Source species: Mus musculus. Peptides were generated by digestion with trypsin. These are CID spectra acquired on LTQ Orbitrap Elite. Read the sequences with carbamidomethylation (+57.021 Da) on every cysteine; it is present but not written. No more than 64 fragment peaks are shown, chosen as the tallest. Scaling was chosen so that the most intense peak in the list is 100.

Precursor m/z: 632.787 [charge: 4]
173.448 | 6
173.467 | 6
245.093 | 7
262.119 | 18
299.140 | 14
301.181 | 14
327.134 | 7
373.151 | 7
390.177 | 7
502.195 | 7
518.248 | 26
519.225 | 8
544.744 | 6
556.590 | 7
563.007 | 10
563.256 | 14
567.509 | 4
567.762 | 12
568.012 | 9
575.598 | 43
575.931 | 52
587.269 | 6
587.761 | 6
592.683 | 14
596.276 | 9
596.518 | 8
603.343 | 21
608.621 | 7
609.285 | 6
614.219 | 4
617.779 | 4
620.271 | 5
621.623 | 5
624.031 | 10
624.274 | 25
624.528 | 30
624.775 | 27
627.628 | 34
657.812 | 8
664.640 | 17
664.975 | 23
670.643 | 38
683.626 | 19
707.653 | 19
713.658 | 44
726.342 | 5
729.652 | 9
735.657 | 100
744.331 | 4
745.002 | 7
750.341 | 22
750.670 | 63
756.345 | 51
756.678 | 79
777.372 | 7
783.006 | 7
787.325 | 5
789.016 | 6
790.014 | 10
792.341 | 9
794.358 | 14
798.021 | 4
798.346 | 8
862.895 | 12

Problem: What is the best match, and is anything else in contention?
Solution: FNQEEGVGDTHNSYAYDGNRVR
P(correct): 99%
Runners-up: n/a

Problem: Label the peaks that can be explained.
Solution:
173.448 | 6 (unknown)
173.467 | 6 (unknown)
245.093 | 7 (b2-NH3)
262.119 | 18 (b2)
299.140 | 14 (unknown)
301.181 | 14 (y5++)
327.134 | 7 (unknown)
373.151 | 7 (b3-NH3)
390.177 | 7 (b3)
502.195 | 7 (b4-NH3)
518.248 | 26 (y13+++)
519.225 | 8 (b4)
544.744 | 6 (unknown)
556.590 | 7 (y14+++)
563.007 | 10 (unknown)
563.256 | 14 (unknown)
567.509 | 4 (y20++++)
567.762 | 12 (unknown)
568.012 | 9 (unknown)
575.598 | 43 (y15+++)
575.931 | 52 (y15+++ iso1)
587.269 | 6 (unknown)
587.761 | 6 (unknown)
592.683 | 14 (unknown)
596.276 | 9 (unknown)
596.518 | 8 (unknown)
603.343 | 21 (unknown)
608.621 | 7 (y16+++)
609.285 | 6 (unknown)
614.219 | 4 (unknown)
617.779 | 4 (unknown)
620.271 | 5 (unknown)
621.623 | 5 (unknown)
624.031 | 10 (unknown)
624.274 | 25 (unknown)
624.528 | 30 (unknown)
624.775 | 27 (unknown)
627.628 | 34 (y17+++)
657.812 | 8 (y11++)
664.640 | 17 (unknown)
664.975 | 23 (unknown)
670.643 | 38 (y18+++)
683.626 | 19 (unknown)
707.653 | 19 (unknown)
713.658 | 44 (y19+++)
726.342 | 5 (y12++)
729.652 | 9 (unknown)
735.657 | 100 (unknown)
744.331 | 4 (unknown)
745.002 | 7 (unknown)
750.341 | 22 (unknown)
750.670 | 63 (unknown)
756.345 | 51 (y20+++)
756.678 | 79 (y20+++ iso1)
777.372 | 7 (unknown)
783.006 | 7 (unknown)
787.325 | 5 (b7-NH3)
789.016 | 6 (unknown)
790.014 | 10 (unknown)
792.341 | 9 (unknown)
794.358 | 14 (y21+++)
798.021 | 4 (unknown)
798.346 | 8 (unknown)
862.895 | 12 (y15++)